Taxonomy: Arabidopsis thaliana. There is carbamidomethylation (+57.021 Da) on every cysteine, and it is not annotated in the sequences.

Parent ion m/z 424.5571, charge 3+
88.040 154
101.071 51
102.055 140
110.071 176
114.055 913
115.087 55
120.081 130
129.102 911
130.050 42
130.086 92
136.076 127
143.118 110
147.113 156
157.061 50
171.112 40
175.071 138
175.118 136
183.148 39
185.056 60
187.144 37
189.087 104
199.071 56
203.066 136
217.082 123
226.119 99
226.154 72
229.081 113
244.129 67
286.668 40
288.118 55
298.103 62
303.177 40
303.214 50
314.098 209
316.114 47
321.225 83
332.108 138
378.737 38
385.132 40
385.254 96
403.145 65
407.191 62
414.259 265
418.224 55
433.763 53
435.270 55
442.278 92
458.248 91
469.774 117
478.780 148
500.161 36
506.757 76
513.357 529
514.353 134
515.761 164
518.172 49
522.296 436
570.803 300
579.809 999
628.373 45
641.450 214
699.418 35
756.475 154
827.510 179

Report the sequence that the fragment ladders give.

Given a precursor m/z of 424.5571 and a charge of 3+, the neutral mass equals 1270.649 Da.

Reading from the C-terminal end, the y series starts at water plus a proton (19.018):
y1 147.113: +128.095 = K
y2 303.214: +156.101 = R
y4 513.357: +210.143 = a gap that could be L/I + P
y5 641.450: +128.093 = K
y6 756.475: +115.025 = D
y7 827.510: +71.035 = A
MH+ exceeds the last y ion by 444.15, corresponding to residues left unassigned

With a proton (1.007) as the starting point, the b ladder from the N-terminus reads:
b1 114.055: +113.048 = A with the terminal +42.01
b2 229.081: +115.026 = D
b3 316.114: +87.033 = S

Between the cleavages of b 316.114 and y 827.510, by the precursor mass: 129.04 = E

Putting the steps together: [Acetyl]-ADSEADK[210.143]RK. This is not a full sequence.

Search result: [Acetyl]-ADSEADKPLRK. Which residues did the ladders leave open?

- PL: calculated 210.137, observed 210.143
Its calculated mass is 1270.652 Da, and the precursor gives 1270.649.

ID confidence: 99%
Assigned peaks: immonium D (88.040), immonium E (102.055), b1 (114.055), y1-H2O (129.102), y1-NH3 (130.086), y1 (147.113), DS-CO internal (175.071), DS-H2O internal (185.056), SE-CO internal (189.087), SE-H2O internal (199.071), DS internal (203.066), SE internal (217.082), KP internal (226.154), b2 (229.081), DK internal (244.129), a3 (288.118), b3-H2O (298.103), y2 (303.214), DSE-H2O internal (314.098), b3 (316.114), y5(2+) (321.225), DSE internal (332.108), y6(2+) (378.737), DSEA internal (403.145), y7(2+) (414.259), y8-H2O(2+) (469.774), y8(2+) (478.780), y4 (513.357), y4+i (514.353), y9(2+) (522.296), y10-H2O(2+) (570.803), y10(2+) (579.809), y5 (641.450), y6 (756.475), y7 (827.510)